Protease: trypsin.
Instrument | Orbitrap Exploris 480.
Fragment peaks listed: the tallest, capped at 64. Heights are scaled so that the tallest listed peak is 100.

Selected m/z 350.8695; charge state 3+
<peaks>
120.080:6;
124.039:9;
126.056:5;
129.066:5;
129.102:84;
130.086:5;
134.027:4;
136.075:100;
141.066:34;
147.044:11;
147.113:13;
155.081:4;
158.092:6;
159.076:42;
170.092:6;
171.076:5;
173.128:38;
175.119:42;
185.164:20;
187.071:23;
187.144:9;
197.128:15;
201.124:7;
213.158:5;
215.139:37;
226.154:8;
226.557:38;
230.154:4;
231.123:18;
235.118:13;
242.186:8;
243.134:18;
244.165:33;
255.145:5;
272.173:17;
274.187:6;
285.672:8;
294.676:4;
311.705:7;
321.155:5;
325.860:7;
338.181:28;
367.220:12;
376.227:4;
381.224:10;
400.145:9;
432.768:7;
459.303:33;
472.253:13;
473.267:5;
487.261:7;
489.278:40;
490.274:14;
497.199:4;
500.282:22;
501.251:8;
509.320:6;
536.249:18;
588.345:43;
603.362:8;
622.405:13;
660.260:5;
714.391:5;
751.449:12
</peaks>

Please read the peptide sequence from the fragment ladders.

With m/z 350.8695 and charge 3+, the precursor has a neutral mass of 1049.587 Da.

y ions read from the C-terminal end; the starting point is water plus a proton (19.018):
y1 147.113: +128.095 = K
y2 244.165: +97.052 = P
y3 381.224: +137.059 = H
y4 509.320: +128.096 = K
y5 622.405: +113.085 = L/I
y6 751.449: +129.044 = E
What is left from the last y ion to MH+: 299.14 = a gap that may be L/I + W (this step gives no order)

The steps fix [gap 299.14]ELKHPK, where a mass stands for residues that they leave open. Each L may be isoleucine.

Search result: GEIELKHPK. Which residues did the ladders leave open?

299.14: GEI, 299.148 by calculation
Its calculated mass is 1049.587 Da, and the precursor gives 1049.587.

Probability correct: 99%
Matched peaks: 147.113 -> y1+, 244.165 -> y2+, 381.224 -> y3+, 509.320 -> y4+, 622.405 -> y5+, 311.705 -> y5++, 751.449 -> y6+, 376.227 -> y6++, 432.768 -> y7++, 187.071 -> b2+, 129.102 -> y1-H2O+, 130.086 -> y1-NH3+, 226.154 -> y2-H2O+, 367.220 -> y6-H2O++, 159.076 -> a2+